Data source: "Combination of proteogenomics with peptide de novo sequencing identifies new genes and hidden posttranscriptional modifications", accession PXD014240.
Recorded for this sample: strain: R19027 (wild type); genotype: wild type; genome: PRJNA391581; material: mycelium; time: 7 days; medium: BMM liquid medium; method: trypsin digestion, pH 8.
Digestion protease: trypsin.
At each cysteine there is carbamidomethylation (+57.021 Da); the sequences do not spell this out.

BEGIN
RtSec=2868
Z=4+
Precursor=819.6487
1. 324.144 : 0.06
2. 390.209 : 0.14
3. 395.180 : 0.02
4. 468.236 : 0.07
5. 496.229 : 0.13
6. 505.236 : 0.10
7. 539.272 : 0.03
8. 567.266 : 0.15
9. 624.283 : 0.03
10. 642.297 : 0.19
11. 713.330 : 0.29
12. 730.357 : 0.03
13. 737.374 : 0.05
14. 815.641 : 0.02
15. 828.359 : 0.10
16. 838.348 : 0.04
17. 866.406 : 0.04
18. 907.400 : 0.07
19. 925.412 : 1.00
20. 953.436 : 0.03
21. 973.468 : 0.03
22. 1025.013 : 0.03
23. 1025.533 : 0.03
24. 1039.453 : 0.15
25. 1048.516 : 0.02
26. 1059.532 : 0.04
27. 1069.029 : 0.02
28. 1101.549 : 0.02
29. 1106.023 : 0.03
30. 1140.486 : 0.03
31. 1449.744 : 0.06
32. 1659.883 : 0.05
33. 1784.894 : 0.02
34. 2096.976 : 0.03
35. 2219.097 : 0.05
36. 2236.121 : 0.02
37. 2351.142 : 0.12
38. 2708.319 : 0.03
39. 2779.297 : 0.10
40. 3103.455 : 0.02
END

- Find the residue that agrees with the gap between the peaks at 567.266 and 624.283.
  gap=57.017; residue=glycine (G); residue mass=57.021

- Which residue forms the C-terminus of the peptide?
  R, that is, arginine.

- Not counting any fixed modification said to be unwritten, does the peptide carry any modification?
  Nope.

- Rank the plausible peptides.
  1) TAWHAGLESILNRPISTSNSTNPDAHDSQR (99%)

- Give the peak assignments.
  324.144 (internal WH) | 390.209 (y3) | 395.180 (internal AWH) | 468.236 (a4) | 496.229 (b4) | 505.236 (y4) | 539.272 (a5) | 567.266 (b5) | 624.283 (b6) | 642.297 (y5) | 713.330 (y6) | 737.374 (b7) | 828.359 (y7) | 866.406 (b8) | 907.400 (y8-H2O) | 925.412 (y8) | 953.436 (b9) | 1025.013 (b19++) | 1039.453 (y9) | 1048.516 (b10-H2O) | 1059.532 (b20-H2O++) | 1140.486 (y10) | 1449.744 (b13) | 1659.883 (b15) | 2096.976 (y19) | 2219.097 (b21-H2O) | 2351.142 (b22) | 3103.455 (y28)

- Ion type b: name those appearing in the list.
  b4, b5, b6, b7, b8, b9, b13, b15, b19 and b22.